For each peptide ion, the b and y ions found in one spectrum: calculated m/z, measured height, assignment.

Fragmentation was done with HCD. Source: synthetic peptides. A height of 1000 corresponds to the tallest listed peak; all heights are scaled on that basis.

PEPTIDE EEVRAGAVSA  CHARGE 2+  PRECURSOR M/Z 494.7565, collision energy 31
peak(177.087, 1000) (y2+)
peak(259.092, 49) (b2+)
peak(276.155, 23) (y3+)
peak(357.182, 23) (b7++)
peak(514.262, 43) (b4+)
peak(585.299, 17) (b5+)
peak(631.352, 57) (y7+)
peak(642.321, 22) (b6+)
peak(713.358, 636) (b7+)
peak(730.421, 133) (y8+)
peak(812.426, 669) (b8+)
peak(859.463, 25) (y9+)
peak(899.458, 79) (b9+)

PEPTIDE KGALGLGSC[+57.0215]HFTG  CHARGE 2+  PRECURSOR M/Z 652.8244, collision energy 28
peak(177.087, 52) (y2+)
peak(186.124, 32) (b2+)
peak(257.161, 51) (b3+)
peak(324.155, 82) (y3+)
peak(370.245, 129) (b4+)
peak(427.266, 46) (b5+)
peak(461.214, 85) (y4+)
peak(491.250, 1000) (b10++)
peak(540.350, 115) (b6+)
peak(564.785, 721) (b11++)
peak(588.777, 5) (y12++)
peak(597.372, 25) (b7+)
peak(615.308, 487) (b12++)
peak(621.245, 29) (y5+)
peak(684.404, 34) (b8+)
peak(708.277, 25) (y6+)
peak(765.298, 114) (y7+)
peak(844.435, 262) (b9+)
peak(878.383, 39) (y8+)
peak(935.404, 151) (y9+)
peak(981.493, 232) (b10+)
peak(1048.488, 43) (y10+)
peak(1119.525, 24) (y11+)
peak(1128.562, 11) (b11+)
peak(1176.547, 87) (y12+)

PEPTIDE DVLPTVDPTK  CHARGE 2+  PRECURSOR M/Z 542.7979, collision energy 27
peak(147.113, 8) (y1+)
peak(215.103, 531) (b2+)
peak(248.160, 3) (y2+)
peak(328.187, 107) (b3+)
peak(330.682, 5) (y6++)
peak(345.213, 128) (y3+)
peak(379.208, 448) (y7++)
peak(425.239, 3) (b4+)
peak(435.750, 195) (y8++)
peak(460.240, 26) (y4+)
peak(526.287, 20) (b5+)
peak(559.309, 26) (y5+)
peak(660.356, 60) (y6+)
peak(757.409, 1000) (y7+)
peak(870.493, 116) (y8+)

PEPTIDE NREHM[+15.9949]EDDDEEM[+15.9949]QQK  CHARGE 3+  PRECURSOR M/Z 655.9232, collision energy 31
peak(147.113, 520) (y1+)
peak(269.130, 633) (b4++)
peak(275.171, 186) (y2+)
peak(342.648, 736) (b5++)
peak(400.194, 180) (b3+)
peak(407.169, 568) (b6++)
peak(464.683, 664) (b7++)
peak(522.196, 611) (b8++)
peak(537.253, 1000) (b4+)
peak(550.265, 439) (y4+)
peak(579.709, 898) (b9++)
peak(644.231, 972) (b10++)
peak(679.308, 448) (y5+)
peak(708.752, 546) (b11++)
peak(808.351, 340) (y6+)
peak(846.299, 165) (b13++)
peak(923.378, 414) (y7+)
peak(1038.404, 369) (y8+)
peak(1153.431, 234) (y9+)

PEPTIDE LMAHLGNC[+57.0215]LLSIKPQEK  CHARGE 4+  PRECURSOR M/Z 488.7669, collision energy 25
peak(147.113, 71) (y1+)
peak(245.132, 59) (b2+)
peak(371.727, 27) (y6++)
peak(405.897, 24) (y10+++)
peak(415.243, 103) (y7++)
peak(449.207, 77) (b8++)
peak(453.228, 51) (b4+)
peak(471.785, 229) (y8++)
peak(500.613, 49) (y13+++)
peak(501.267, 113) (y4+)
peak(505.749, 40) (b9++)
peak(528.327, 88) (y9++)
peak(546.299, 166) (y14+++)
peak(569.979, 657) (y15+++)
peak(613.659, 1000) (y16+++)
peak(623.333, 20) (b6+)
peak(629.362, 53) (y5+)
peak(665.363, 36) (y11++)
peak(693.874, 126) (y12++)
peak(737.376, 27) (b7+)
peak(742.446, 20) (y6+)
peak(750.416, 132) (y13++)
peak(829.478, 56) (y7+)
peak(897.407, 48) (b8+)
peak(942.562, 38) (y8+)
peak(1010.491, 20) (b9+)

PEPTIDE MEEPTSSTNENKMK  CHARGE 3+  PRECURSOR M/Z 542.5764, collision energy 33
peak(147.113, 114) (y1+)
peak(261.090, 584) (b2+)
peak(278.153, 113) (y2+)
peak(382.192, 18) (y6++)
peak(390.133, 120) (b3+)
peak(406.248, 46) (y3+)
peak(432.716, 35) (y7++)
peak(476.232, 63) (y8++)
peak(487.186, 4) (b4+)
peak(519.748, 131) (y9++)
peak(570.272, 159) (y10++)
peak(618.798, 1000) (y11++)
peak(649.334, 65) (y5+)
peak(683.319, 91) (y12++)
peak(747.841, 91) (y13++)
peak(763.377, 115) (y6+)
peak(864.424, 117) (y7+)
peak(951.456, 137) (y8+)
peak(1038.488, 203) (y9+)
peak(1139.536, 110) (y10+)
peak(1236.589, 52) (y11+)

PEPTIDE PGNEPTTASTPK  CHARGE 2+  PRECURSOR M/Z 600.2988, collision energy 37
peak(147.113, 193) (y1+)
peak(155.081, 512) (b2+)
peak(244.166, 1000) (y2+)
peak(269.124, 720) (b3+)
peak(345.213, 151) (y3+)
peak(398.167, 445) (b4+)
peak(401.719, 68) (y8++)
peak(432.245, 126) (y4+)
peak(503.282, 92) (y5+)
peak(523.262, 209) (y10++)
peak(604.330, 92) (y6+)
peak(705.378, 73) (y7+)
peak(802.430, 779) (y8+)
peak(931.473, 78) (y9+)
peak(1045.516, 115) (y10+)
peak(1102.537, 200) (y11+)

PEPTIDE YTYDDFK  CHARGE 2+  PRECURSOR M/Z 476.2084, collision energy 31
peak(147.113, 241) (y1+)
peak(265.118, 320) (b2+)
peak(294.181, 1000) (y2+)
peak(409.208, 316) (y3+)
peak(524.235, 597) (y4+)
peak(687.298, 989) (y5+)
peak(788.346, 634) (y6+)